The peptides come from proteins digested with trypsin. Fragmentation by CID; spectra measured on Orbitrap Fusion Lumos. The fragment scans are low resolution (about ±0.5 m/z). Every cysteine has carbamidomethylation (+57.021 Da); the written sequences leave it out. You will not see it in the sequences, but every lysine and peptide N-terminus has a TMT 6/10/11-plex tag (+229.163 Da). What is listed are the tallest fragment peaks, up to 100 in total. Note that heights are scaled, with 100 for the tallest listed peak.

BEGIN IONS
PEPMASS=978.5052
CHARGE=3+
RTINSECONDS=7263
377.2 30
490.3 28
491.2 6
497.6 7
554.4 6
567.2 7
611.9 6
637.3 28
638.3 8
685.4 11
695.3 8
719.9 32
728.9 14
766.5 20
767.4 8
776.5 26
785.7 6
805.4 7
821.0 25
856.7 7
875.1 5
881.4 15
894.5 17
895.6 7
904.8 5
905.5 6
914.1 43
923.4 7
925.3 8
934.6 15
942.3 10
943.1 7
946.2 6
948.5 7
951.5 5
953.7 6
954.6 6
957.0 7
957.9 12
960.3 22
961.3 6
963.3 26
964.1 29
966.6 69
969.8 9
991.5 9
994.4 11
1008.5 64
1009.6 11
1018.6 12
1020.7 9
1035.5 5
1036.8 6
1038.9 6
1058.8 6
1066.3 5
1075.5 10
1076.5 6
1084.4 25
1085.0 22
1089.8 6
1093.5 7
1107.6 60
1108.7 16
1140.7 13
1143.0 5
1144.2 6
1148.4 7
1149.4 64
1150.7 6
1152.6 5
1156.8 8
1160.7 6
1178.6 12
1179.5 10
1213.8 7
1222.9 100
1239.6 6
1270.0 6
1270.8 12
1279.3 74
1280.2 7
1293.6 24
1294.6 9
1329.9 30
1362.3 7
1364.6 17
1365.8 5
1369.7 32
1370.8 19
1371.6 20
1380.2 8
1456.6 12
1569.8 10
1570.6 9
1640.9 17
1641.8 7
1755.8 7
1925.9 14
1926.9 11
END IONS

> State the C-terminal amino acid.
R, arginine.

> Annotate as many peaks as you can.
{"y3": 377.2, "y4": 490.3, "y5": 637.3, "y6": 766.5, "y7": 894.5, "y8": 1008.5, "y10": 1178.6, "y11": 1293.6, "y12": 1364.6, "y15++": 856.7, "b3": 567.2, "b5": 695.3, "b7": 881.4, "b8": 994.4, "b11": 1369.7, "b11++": 685.4, "b12": 1456.6, "b12++": 728.9, "b13": 1569.8, "b14": 1640.9, "b14++": 821.0, "b15": 1755.8, "b17": 1925.9, "b18++": 1020.7, "b19++": 1084.4, "b20++": 1149.4, "b21++": 1222.9, "b22++": 1279.3, "b23++": 1329.9, "b24++": 1380.2, "y8-NH3": 991.5, "y10-H2O": 1160.7, "b12-H2O++": 719.9, "b13-H2O++": 776.5, "b19-H2O++": 1075.5, "y16++ or b16++": 914.1, "y9 or b9": 1107.6, "y4 isotope": 491.2, "y5 isotope": 638.3, "y6 isotope": 767.4, "y7 isotope": 895.6, "y8 isotope": 1009.6, "y10 isotope": 1179.5, "y11 isotope": 1294.6, "y12 isotope": 1365.8, "b11 isotope": 1370.8, "b14 isotope": 1641.8, "b17 isotope": 1926.9}

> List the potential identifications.
- SSYGAGELLDFSLADAVNQEFLTTR, 0.99

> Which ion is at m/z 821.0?
m/z 821.0 corresponds to b14++, i.e. the first 14 residues (SSYGAGELLDFSLA), charge 2+.

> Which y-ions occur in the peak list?
y3, y4, y5, y6, y7, y8, y10, y11, y12 and y15.

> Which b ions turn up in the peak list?
b3, b5, b7, b8, b11, b12, b13, b14, b15, b17, b18, b19, b20, b21, b22, b23 and b24.

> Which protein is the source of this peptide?
Desmin (DES, P17661), residues 81 to 105.